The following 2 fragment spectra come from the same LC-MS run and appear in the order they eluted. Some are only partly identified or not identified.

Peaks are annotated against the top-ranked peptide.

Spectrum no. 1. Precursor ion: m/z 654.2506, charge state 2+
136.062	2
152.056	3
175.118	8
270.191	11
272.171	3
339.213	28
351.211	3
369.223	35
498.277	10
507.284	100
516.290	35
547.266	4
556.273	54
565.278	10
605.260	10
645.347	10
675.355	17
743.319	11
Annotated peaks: none
Leading candidate: not identified

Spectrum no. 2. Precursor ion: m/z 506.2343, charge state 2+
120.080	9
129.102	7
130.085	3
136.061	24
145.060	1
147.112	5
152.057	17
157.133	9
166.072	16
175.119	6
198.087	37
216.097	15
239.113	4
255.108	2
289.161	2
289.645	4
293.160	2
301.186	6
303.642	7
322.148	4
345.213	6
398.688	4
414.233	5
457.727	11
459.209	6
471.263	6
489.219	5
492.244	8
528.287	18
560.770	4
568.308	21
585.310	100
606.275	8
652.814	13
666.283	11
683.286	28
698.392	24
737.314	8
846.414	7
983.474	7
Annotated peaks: y6-H3PO4 585.31; b3-H2O 198.09; y6 683.29; y7-H3PO4 698.39; y5-H3PO4 528.29; b3 216.10; y1 175.12; y4-H3PO4 471.26; y7++ 398.69; y2 289.16; y6-H3PO4++ 293.16; b2 145.06
Leading candidate: GSALGGS(+79.97)LNR [98%]

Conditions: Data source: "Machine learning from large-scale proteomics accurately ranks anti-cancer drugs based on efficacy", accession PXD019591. Taxonomy: Homo sapiens. Sample details: material: cancer cell line. Enzyme: trypsin. The mass spectrometer used for acquisition was Q Exactive Plus.